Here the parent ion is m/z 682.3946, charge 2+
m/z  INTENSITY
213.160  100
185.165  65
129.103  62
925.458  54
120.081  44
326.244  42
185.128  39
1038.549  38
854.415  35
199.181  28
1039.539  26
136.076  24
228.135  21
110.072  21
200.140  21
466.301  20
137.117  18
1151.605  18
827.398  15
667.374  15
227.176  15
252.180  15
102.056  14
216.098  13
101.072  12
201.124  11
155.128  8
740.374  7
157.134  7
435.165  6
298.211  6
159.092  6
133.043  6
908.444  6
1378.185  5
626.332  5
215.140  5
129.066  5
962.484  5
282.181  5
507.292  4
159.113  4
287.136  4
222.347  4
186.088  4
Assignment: LVILANNC[Carbamidomethyl]PALR[Label:13C(6)15N(4)] (99%)
Modified residues: carbamidomethylation on C8 and a heavy SILAC label on R12; Molecular formula: C53[13C]6H104N14[15N]4O16S; Monoisotopic mass: 1362.7681 Da; Precursor error: +4.8 ppm; Share of listed intensity explained: 53%; Cleavages seen: 9 of 11; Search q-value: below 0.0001; From protein: Large ribosomal subunit protein eL30 (RPL30, P62888); Protein positions: 45-56; Neutral mass: 1362.775 Da; Order not shown by the fragments: L1-V2, P9-A10
Ions assigned: immonium C(cam) (133.043), y1 (185.128), a2 (185.165), int. AN (186.088), int. IL-28 (199.181), b2 (213.160), int. IL (227.176), int. PAL (282.181), y2 (298.211), b3 (326.244), y4 (466.301), y5 (626.332), y6 (740.374), y7 (854.415), y8 (925.458), y9 (1038.549)

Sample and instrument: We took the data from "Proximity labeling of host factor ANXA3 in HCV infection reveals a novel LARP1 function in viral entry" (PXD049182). Sample conditions: organism: Homo sapiens; hepatitis C virus; strain: Huh7.5; material: cell lysate streptavidin pull-down; extract: biotinylated proteins, streptavidin enrichment, in-gel trypsin digest. Proteolytic enzyme: trypsin. For these measurements the instrument was Q Exactive and fragmentation was done by HCD.